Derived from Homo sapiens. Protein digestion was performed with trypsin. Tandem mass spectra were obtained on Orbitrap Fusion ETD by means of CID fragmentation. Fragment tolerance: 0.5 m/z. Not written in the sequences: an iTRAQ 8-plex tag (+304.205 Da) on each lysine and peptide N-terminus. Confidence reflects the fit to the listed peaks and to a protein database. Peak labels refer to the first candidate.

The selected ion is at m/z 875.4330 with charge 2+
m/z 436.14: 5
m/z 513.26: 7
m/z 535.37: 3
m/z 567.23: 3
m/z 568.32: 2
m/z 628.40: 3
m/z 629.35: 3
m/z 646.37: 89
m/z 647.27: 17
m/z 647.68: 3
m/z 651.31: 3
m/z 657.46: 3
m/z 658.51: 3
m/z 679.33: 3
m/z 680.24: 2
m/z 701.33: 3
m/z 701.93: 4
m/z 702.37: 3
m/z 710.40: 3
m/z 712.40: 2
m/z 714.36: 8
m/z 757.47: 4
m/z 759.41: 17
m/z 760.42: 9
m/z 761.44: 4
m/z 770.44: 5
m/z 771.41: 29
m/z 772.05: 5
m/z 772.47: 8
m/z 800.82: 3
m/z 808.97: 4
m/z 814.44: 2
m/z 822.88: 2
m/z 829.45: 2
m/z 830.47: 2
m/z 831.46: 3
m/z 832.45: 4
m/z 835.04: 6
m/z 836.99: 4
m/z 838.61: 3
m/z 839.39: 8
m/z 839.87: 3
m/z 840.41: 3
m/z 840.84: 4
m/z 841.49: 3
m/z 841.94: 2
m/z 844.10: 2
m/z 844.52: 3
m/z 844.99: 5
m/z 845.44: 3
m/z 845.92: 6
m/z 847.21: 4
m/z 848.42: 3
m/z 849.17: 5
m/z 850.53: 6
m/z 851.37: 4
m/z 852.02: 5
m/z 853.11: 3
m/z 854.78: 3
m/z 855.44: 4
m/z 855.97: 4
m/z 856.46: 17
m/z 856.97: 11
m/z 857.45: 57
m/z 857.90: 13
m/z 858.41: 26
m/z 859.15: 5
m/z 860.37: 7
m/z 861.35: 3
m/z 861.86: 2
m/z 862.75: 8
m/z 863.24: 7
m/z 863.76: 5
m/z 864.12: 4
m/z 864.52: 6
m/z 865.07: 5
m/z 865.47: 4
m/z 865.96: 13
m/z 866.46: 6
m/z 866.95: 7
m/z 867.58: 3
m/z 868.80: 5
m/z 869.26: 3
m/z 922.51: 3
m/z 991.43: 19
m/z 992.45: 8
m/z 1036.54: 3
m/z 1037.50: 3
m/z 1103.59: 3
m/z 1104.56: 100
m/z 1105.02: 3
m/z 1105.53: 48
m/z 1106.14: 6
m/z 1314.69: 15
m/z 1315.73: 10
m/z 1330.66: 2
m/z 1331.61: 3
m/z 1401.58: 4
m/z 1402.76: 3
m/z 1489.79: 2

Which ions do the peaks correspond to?
y4 (436.14) | y6 (646.37) | y7 (759.41) | y8 (922.51) | y9 (1036.54) | y11 (1330.66) | b2 (567.23) | b3 (714.36) | b5 (991.43) | b6 (1104.56) | b8 (1314.69) | y6 iso1 (647.27) | y7 iso1 (760.42) | b5 iso1 (992.45) | b8 iso1 (1315.73)

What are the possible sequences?
DFFNYLPLSSQD
Confidence in the match: 99%

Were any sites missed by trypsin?
No.

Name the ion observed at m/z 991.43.
Assignment for m/z 991.43: b5, i.e. the first 5 residues (DFFNY), charge 1+.

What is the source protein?
Propionyl-CoA carboxylase beta chain, mitochondrial (PCCB, P05166), residues 273 to 284.